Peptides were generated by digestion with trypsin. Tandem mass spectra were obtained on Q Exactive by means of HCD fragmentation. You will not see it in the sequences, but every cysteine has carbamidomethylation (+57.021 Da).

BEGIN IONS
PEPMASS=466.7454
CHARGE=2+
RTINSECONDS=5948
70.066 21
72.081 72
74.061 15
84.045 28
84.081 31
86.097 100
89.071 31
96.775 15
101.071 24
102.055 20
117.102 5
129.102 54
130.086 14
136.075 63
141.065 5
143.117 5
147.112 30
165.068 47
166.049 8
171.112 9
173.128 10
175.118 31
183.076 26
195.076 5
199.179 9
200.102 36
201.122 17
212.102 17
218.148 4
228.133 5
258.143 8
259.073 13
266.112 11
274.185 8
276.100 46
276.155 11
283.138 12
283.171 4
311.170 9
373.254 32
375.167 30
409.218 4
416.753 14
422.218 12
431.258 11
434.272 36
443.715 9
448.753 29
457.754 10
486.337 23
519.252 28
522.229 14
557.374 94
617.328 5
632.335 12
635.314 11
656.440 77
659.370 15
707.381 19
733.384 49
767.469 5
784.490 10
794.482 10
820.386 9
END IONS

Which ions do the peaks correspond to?
y1 +K at 147.112, y2 +E at 276.155, y4 +GW at 519.252, y5 +I at 632.335, y6 +T at 733.384, b2 +AQ at 200.102, y1-H2O at 129.102, y1-NH3 at 130.086, y2-H2O at 258.143, y7-H2O^2 at 422.218, b2-NH3 at 183.076, b3-H2O at 283.138, imm T at 74.061, imm E-H2O at 84.045, imm K-NH3 at 84.081, imm L/I at 86.097, imm Q at 101.071, imm E at 102.055

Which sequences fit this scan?
AQTIGWEK, probability 99%
Looks chimeric with: M[Oxidation]QVAIVVR, charge 2, m/z 466.27; its peaks: y1 at 175.118, y2 at 274.185, b2 at 276.100, y3 at 373.254, b3 at 375.167, y4 at 486.337, y5 at 557.374, y6 at 656.440